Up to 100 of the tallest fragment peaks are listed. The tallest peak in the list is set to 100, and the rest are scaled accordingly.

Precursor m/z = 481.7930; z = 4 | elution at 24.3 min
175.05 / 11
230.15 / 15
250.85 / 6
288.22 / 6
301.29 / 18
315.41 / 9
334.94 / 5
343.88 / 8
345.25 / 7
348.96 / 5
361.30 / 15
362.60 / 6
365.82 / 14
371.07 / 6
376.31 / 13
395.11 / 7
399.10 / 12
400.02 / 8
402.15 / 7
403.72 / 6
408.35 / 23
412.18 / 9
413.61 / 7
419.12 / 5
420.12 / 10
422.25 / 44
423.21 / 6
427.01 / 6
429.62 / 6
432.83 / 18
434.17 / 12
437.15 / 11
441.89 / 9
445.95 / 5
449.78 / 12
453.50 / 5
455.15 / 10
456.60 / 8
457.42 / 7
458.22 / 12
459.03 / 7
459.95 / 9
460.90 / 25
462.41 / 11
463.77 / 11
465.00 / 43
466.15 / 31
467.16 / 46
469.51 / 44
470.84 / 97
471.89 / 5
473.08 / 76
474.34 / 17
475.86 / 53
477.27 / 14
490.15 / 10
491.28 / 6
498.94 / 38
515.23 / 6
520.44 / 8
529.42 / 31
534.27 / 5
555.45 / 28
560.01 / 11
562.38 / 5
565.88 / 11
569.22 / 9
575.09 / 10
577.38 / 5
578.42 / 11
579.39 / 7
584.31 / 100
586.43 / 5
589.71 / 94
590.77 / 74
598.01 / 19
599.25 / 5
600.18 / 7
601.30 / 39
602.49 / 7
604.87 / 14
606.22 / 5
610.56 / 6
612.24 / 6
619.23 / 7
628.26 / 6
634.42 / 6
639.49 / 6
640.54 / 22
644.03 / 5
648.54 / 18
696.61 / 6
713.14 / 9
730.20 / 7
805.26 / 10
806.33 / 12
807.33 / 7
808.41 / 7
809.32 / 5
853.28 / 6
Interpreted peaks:
y1 +R	175.05
y5^2+	408.35
y6^2+ +I	465.00
y7^2+ +E	529.42
y8^2+ +H	598.01
y9^2+ +T	648.54
y9^3+	432.83
y10^2+ +E	713.14
y10^3+	475.86
b3^2+ +[TMT6plex]-NRE	315.41
b4^2+ +T	365.82
b6^2+ +HE	498.94
b7^2+ +I	555.45
b8^2+ +V	604.87
b9^2+ +A	640.54
b11^3+ +LK[TMT6plex]	584.31
a3	601.30
Best hit: [TMT6plex]-NRETHEIVALK[TMT6plex]R [confident]
Theoretical neutral mass: 1923.1420 Da | Share of listed intensity explained: 30% | Bonds covered: 9 of 11 | Species: Homo sapiens | Stretches of unproven order: N1-R2, L10-K11

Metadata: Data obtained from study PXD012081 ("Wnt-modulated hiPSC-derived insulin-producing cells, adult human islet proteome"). This one is from Homo sapiens. Conditions of this sample: run type: fraction series; material: hiPSC-derived pancreatic endocrine cells and adult pancreatic islets (mixed in TMT pool); extract: basic pH reversed-phase peptide fraction. Protease used: trypsin. Run on Orbitrap Fusion, fragmented with CID. Fragment m/z values are accurate only to about 0.5.